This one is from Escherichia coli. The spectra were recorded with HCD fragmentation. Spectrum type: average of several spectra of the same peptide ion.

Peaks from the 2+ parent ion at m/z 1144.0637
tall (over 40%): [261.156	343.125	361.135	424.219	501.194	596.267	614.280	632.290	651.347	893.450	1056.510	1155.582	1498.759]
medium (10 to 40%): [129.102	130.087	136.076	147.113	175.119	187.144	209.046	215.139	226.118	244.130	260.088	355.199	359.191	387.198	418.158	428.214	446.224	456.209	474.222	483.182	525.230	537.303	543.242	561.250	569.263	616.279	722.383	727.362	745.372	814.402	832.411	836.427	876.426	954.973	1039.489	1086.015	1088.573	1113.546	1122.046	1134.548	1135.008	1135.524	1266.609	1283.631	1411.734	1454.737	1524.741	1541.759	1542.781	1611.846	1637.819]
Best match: SGDTLSAISK(+43.99)QVYGNANLYNK
Reliability: 99%
Lower-ranked matches: none
Modified residues: carboxylation on K10; Molecular formula: C98H155N27O36; Monoisotopic mass: 2286.1128 Da; Matched intensity: 69%; Backbone bonds with an ion: 18 of 20; Order taken from the database: S1-D3
Fragment ions: [(129.102, "y1-H2O"), (130.087, "y1-NH3"), (136.076, "imm Y"), (147.113, "y1"), (187.144, "int TL-CO"), (215.139, "int TL"), (244.130, "y2-NH3"), (260.088, "b3"), (261.156, "y2"), (343.125, "b4-H2O"), (359.191, "int SAIS"), (361.135, "b4"), (424.219, "y3"), (446.224, "a5"), (456.209, "b5-H2O"), (474.222, "b5"), (537.303, "y4"), (543.242, "b6-H2O"), (561.250, "b6"), (614.280, "b7-H2O"), (632.290, "b7"), (651.347, "y5"), (722.383, "y6"), (727.362, "b8-H2O"), (745.372, "b8"), (814.402, "b9-H2O"), (832.411, "b9"), (836.427, "y7"), (876.426, "y8-NH3"), (893.450, "y8"), (1039.489, "y9-NH3"), (1056.510, "y9"), (1155.582, "y10"), (1266.609, "y11-NH3"), (1283.631, "y11"), (1524.741, "y13-H2O"), (1637.819, "y14-H2O")]